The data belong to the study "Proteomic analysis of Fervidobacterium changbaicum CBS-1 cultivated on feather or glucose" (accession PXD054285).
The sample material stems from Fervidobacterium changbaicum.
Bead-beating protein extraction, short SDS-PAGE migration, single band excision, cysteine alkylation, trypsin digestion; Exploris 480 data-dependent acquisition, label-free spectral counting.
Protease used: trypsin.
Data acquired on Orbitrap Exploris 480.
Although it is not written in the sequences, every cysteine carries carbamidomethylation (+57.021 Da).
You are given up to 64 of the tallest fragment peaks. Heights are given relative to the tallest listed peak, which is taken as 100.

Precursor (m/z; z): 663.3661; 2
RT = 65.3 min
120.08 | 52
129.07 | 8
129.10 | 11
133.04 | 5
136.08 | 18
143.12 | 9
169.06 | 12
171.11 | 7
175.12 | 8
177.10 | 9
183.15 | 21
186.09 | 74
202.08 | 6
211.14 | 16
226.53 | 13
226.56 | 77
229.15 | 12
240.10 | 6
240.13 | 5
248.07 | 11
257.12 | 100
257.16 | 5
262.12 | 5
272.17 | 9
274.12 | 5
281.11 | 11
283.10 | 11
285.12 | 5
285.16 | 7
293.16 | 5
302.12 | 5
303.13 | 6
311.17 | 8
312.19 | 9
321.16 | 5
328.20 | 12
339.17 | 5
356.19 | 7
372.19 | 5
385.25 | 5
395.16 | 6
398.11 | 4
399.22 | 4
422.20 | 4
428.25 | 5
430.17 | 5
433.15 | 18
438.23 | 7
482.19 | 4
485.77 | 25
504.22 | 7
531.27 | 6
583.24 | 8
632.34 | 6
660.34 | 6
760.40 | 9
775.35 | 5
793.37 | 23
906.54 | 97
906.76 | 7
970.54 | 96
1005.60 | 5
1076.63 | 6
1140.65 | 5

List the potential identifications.
GQAVPLVM(ox)ELPR
Reliability: high
Could also be: nothing close

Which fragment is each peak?
257.12 [b3]; 906.54 [y8-CH4SO]; 970.54 [y8]; 186.09 [b2]; 485.77 [y8^2]; 169.06 [b2-NH3]; 328.20 [a4]; 272.17 [y2]; 760.40 [y6]; 175.12 [y1]; 356.19 [b4]; 240.10 [b3-NH3]; 385.25 [y3]; 339.17 [b4-NH3]; 372.19 [y6-NH3^2]

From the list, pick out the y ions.
y1, y2, y3, y6 and y8.

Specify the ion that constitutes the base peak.
The peak at m/z 257.12 is the ion b3, which here means the first 3 residues (GQA), charge 1+.